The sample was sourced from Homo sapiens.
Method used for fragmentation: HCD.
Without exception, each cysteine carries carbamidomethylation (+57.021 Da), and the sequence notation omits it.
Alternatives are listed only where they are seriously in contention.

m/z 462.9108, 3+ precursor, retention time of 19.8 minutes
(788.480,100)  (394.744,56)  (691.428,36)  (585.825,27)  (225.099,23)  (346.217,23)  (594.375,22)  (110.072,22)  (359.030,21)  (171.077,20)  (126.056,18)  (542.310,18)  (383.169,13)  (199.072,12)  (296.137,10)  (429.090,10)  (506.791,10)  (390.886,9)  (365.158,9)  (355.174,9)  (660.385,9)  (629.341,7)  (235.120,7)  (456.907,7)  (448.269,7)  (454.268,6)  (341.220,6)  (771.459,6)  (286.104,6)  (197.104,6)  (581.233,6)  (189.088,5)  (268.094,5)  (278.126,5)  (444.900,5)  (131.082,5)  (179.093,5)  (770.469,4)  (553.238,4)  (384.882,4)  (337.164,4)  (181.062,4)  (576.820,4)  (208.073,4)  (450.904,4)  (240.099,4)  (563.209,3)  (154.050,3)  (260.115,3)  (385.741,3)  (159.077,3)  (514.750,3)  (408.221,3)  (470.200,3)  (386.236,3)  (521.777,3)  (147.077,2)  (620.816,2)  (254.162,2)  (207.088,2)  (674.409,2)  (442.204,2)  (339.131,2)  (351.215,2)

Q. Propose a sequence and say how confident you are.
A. ESSASHPPPRPPK
Estimated confidence: very high

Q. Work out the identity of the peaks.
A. y3 at 341.220; y5 at 594.375; y6 at 691.428; y6++ at 346.217; y7 at 788.480; y7++ at 394.744; y9++ at 506.791; y10++ at 542.310; y11++ at 585.825; y11+++ at 390.886; y12++ at 629.341; y7-NH3 at 771.459; y11-H2O++ at 576.820; b2-H2O at 199.072; b3-H2O at 286.104; b6-H2O at 581.233; b10-H2O++ at 514.750; a2 at 189.088; prec-H2O+++ at 456.907; internal-SA-CO at 131.082; internal-SA at 159.077; internal-SH-CO at 197.104; internal-SH-H2O at 207.088; internal-SH at 225.099; internal-HP at 235.120; internal-PR at 254.162; internal-ASH-H2O at 278.126; internal-ASH at 296.137; internal-PPR at 351.215; internal-SASH at 383.169; internal-PPPR at 448.269; immonium H at 110.072